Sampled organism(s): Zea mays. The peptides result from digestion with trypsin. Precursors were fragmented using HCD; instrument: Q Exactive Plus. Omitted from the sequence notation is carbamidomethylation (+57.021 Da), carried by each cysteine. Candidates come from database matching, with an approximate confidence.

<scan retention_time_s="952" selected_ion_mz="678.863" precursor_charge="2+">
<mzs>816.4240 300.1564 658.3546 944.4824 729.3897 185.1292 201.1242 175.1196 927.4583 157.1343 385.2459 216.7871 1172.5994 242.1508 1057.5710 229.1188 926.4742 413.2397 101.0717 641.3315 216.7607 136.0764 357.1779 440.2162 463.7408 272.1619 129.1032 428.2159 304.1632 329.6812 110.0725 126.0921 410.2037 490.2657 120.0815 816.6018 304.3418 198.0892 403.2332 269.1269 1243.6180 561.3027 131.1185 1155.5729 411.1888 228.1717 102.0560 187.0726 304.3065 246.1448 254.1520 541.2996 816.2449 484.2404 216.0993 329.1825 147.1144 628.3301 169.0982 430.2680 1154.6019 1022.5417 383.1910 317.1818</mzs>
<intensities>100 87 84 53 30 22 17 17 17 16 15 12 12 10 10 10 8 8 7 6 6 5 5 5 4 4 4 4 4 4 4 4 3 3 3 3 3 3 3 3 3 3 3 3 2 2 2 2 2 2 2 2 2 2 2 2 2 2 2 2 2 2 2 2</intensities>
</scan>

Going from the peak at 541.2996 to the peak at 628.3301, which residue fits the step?
The peaks are 87.0305 apart, matching serine (S) with residue mass 87.0320.

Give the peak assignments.
101.0717 is Q immonium, 102.0560 is E immonium, 157.1343 is a2, 169.0982 is AP internal, 175.1196 is y1, 185.1292 is b2, 187.0726 is AD internal, 198.0892 is QS-H2O internal, 201.1242 is DL-CO internal, 216.0993 is QS internal, 229.1188 is DL internal, 242.1508 is LQ internal, 272.1619 is a3, 300.1564 is b3, 304.1632 is y2, 329.1825 is LQS internal, 329.6812 is y6++, 357.1779 is DLQ internal, 385.2459 is a4, 403.2332 is y3, 413.2397 is b4, 428.2159 is ADLQ internal, 463.7408 is y9-H2O++, 484.2404 is PASVE internal, 490.2657 is y4, 541.2996 is b5, 561.3027 is y5, 628.3301 is b6, 641.3315 is y6-NH3, 658.3546 is y6, 729.3897 is y7, 816.4240 is y8, 926.4742 is y9-H2O, 927.4583 is y9-NH3, 944.4824 is y9, 1057.5710 is y10, 1155.5729 is y11-NH3, 1172.5994 is y11, 1243.6180 is y12

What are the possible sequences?
LADLQSAPASVER (99%)

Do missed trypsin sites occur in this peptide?
Zero missed sites.

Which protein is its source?
Phosphoenolpyruvate carboxylase 1 (PEP1, P04711), residues 568 to 580 (shared; other genes: 6).